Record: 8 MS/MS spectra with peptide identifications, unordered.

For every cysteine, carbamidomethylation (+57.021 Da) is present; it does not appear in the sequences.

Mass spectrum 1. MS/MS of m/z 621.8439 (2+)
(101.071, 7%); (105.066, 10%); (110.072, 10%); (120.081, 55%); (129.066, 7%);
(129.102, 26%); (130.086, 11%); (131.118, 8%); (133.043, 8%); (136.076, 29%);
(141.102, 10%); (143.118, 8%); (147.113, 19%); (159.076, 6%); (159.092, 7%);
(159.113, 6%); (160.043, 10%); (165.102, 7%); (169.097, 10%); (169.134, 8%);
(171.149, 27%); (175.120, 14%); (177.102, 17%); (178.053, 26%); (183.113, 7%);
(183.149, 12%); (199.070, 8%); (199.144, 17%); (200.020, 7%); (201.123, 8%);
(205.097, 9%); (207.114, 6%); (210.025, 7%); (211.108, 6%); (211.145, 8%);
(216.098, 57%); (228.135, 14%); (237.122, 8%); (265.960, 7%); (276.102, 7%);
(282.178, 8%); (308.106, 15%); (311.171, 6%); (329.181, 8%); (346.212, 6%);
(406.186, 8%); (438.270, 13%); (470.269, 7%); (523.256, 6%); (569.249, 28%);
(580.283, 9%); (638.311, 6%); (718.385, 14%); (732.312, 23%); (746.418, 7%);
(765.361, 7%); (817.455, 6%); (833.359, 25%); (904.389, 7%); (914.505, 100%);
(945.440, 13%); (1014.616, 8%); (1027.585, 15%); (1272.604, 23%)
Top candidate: SQLPVNATGLSR
Est. probability: 90%
Fragment annotation:
y1 +R 175.12
y7 718.39
y8 +V 817.46
y9 +P 914.51
y10 +L 1027.59
b2 +SQ 216.10
b3 +L 329.18
b2-NH3 199.07
b3-H2O 311.17
internal-QLPV 438.27
immonium Q 101.07

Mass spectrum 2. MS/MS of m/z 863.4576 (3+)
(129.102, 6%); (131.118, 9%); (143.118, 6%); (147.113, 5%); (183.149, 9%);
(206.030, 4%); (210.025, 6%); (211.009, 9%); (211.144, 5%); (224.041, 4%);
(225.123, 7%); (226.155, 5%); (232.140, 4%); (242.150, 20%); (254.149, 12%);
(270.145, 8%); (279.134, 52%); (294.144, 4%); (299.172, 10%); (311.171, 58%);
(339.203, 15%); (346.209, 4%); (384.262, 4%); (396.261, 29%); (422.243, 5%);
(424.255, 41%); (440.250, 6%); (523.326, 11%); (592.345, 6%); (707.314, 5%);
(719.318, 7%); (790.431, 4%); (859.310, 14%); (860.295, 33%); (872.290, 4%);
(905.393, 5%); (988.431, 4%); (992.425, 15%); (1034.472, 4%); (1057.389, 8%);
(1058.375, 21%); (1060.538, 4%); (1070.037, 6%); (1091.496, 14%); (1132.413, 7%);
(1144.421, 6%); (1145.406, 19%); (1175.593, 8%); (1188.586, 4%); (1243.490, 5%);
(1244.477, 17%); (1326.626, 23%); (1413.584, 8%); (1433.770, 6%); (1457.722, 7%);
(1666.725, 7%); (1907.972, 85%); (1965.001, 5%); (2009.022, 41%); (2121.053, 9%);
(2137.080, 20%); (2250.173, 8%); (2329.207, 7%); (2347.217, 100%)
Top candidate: IQPLQTPTFEAANPRPAQPAVEGR
Est. probability: 90%
Fragment annotation:
y2 +GR 232.14
y14 1433.77
y18 1907.97
y19 +T 2009.02
y20 +Q 2137.08
y21 +L 2250.17
y22 +P 2347.22
b2 +IQ 242.15
b3 +P 339.20
y20-NH3 2+ 1060.54
y22-H2O 2329.21
b2-NH3 225.12
internal-PLQT 440.25

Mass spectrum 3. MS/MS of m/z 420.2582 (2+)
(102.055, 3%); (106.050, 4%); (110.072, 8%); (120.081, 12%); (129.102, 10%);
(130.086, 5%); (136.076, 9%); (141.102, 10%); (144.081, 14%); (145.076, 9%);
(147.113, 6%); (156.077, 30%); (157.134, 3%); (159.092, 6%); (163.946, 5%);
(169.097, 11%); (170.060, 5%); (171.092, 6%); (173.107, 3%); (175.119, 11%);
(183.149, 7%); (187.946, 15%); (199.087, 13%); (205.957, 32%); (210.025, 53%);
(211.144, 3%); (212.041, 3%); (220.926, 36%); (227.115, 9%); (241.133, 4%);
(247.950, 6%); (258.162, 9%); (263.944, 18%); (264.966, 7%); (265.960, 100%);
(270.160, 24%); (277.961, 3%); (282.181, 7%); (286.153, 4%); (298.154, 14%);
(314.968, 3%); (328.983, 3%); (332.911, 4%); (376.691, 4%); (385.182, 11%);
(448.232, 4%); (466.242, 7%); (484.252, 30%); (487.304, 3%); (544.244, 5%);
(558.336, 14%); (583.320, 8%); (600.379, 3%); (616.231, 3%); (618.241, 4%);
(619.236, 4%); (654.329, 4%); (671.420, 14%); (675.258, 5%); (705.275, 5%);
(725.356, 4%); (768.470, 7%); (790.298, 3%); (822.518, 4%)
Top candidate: APLAQALR
Est. probability: 90%
Fragment annotation:
y1 +R 175.12
y5 558.34
y6 +L 671.42
y7 +P 768.47
b2 +AP 169.10
b3 +L 282.18
a2 141.10

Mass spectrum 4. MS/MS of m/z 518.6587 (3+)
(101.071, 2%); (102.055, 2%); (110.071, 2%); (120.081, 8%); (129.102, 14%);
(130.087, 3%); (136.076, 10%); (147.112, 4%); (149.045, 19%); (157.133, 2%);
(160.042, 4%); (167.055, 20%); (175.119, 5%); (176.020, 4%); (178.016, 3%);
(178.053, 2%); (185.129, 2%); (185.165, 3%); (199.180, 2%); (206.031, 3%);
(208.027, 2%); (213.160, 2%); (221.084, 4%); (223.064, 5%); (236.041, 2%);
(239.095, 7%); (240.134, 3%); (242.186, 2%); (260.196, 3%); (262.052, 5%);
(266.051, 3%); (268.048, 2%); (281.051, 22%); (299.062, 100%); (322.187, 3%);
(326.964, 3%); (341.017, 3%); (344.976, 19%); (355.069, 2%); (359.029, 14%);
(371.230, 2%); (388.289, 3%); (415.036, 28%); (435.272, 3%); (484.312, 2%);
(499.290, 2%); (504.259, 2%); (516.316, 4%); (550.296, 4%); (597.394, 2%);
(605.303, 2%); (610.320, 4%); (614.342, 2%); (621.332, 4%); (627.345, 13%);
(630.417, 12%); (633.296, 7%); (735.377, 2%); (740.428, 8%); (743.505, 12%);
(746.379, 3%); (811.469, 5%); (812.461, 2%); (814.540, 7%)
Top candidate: KLQEQLALLEKLK
Est. probability: 99%
Fragment annotation:
y1 +K 147.11
y2 +L 260.20
y3 +K 388.29
y5 +LE 630.42
y6 +L 743.51
y7 +A 814.54
b2 +KL 242.19
b4 +QE 499.29
b5 +Q 627.35
b6 +L 740.43
b7 +A 811.47
y1-H2O 129.10
y1-NH3 130.09
b5-NH3 610.32
immonium Q 101.07
immonium E 102.06

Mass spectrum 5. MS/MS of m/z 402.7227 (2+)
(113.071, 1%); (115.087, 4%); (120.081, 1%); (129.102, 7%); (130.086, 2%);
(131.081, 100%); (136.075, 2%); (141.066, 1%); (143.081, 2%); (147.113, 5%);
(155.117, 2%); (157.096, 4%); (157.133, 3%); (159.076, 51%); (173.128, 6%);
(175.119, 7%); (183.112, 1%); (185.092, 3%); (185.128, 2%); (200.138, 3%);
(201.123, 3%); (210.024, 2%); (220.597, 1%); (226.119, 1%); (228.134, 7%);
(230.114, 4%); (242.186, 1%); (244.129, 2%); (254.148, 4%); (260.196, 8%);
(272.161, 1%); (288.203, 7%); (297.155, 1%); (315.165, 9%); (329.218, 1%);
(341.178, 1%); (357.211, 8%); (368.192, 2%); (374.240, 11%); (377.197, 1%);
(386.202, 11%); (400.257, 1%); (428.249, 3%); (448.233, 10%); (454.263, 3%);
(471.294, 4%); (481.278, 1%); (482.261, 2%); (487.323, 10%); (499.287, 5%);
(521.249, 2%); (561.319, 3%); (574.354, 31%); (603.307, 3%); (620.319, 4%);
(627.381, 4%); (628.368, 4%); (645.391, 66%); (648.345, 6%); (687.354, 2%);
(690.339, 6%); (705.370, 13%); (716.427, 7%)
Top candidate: VGSIAMAR
Est. probability: 90%
Fragment annotation:
y1 +R 175.12
y3 +MA 377.20
y4 +A 448.23
y5 +I 561.32
y6 +S 648.35
y7 +G 705.37
b2 +VG 157.10
b3 +S 244.13
b4 +I 357.21
b5 +A 428.25
y7-H2O 687.35
b3-H2O 226.12
a2 129.10
a4 329.22
a5 400.26

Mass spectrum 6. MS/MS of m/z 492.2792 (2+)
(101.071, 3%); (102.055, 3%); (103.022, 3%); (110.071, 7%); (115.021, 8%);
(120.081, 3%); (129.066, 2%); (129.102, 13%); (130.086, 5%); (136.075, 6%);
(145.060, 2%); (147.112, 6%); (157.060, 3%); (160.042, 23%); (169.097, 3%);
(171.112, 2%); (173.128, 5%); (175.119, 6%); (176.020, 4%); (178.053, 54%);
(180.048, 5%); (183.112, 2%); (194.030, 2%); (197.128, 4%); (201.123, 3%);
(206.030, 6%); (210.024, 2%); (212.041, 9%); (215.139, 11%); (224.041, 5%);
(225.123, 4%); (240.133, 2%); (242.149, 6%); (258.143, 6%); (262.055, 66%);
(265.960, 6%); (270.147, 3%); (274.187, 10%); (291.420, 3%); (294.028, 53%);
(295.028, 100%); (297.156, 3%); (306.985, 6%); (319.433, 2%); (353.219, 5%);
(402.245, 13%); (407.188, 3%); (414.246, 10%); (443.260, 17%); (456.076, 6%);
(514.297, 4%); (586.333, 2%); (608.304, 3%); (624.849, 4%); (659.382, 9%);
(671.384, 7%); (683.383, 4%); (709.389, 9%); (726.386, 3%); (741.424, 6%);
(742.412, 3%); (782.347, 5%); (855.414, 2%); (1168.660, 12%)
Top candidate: ELGVAAPAQK
Est. probability: 90%
Fragment annotation:
y1 +K 147.11
y4 +PAQ 443.26
y5 +A 514.30
y8 +GVA 741.42
b8 709.39
y1-H2O 129.10
y1-NH3 130.09
y2-NH3 258.14
b2-H2O 225.12
a1 102.06
a2 215.14
immonium Q 101.07

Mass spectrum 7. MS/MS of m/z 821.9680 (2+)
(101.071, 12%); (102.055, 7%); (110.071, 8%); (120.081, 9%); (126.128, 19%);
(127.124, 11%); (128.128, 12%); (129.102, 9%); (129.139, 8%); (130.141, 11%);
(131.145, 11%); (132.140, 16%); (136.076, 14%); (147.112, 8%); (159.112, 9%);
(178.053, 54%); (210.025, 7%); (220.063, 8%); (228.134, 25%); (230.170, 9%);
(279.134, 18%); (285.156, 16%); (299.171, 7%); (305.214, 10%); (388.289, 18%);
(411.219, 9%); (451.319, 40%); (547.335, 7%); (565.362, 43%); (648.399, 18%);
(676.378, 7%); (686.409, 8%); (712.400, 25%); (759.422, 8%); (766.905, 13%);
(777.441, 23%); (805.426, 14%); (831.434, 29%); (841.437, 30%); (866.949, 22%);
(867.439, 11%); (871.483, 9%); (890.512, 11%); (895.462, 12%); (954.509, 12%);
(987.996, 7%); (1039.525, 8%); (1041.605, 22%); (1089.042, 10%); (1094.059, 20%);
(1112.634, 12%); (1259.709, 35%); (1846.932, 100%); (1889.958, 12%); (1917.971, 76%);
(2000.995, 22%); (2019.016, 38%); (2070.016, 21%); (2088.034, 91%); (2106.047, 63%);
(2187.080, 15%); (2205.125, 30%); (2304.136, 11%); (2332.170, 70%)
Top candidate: NLGVFAGLANPLTVTR
Est. probability: 90%
Fragment annotation:
y6 686.41
y10 1041.61
y11 +A 1112.63
y12 +F 1259.71
b2 +NL 228.13
b3 +G 285.16
immonium F 120.08

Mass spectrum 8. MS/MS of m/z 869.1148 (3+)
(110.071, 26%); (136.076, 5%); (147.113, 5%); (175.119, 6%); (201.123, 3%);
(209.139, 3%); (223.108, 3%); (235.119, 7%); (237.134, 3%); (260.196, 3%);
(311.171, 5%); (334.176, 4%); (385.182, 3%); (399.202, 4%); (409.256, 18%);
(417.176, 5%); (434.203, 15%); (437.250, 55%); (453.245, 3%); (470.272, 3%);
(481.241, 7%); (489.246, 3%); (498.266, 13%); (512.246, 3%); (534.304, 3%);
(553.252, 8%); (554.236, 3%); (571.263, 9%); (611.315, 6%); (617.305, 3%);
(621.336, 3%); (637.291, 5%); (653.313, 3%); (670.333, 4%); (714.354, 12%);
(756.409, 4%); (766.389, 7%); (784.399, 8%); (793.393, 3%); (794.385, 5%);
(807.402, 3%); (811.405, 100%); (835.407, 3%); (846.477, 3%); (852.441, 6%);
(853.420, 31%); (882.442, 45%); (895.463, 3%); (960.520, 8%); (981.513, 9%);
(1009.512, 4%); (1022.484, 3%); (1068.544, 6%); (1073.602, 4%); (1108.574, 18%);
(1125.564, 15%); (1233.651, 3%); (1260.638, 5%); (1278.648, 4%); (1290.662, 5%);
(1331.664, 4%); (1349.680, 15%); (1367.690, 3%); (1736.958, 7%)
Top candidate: VNGNLPTQANVSTALGSVAPPANAADR
Est. probability: 99%
Fragment annotation:
y1 +R 175.12
y6 617.31
y7 +P 714.35
y8 +P 811.41
y9 +A 882.44
y10 +V 981.51
y11 +S 1068.54
y12 +G 1125.56
b4 385.18
b5 +L 498.27
b9 895.46
b10 +N 1009.51
b11 +V 1108.57
b14 +STA 1367.69
y8-H2O 793.39
y8-NH3 794.39
y13-NH3 2+ 611.32
b5-NH3 481.24
b8-NH3 807.40
b13-H2O 1278.65
b14-H2O 1349.68
a5 470.27
internal-NGNL 399.20
internal-PTQAN 512.25

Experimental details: The digest was prepared with trypsin. Fragment m/z values are singly charged equivalents where a charge could be assigned, and as recorded otherwise.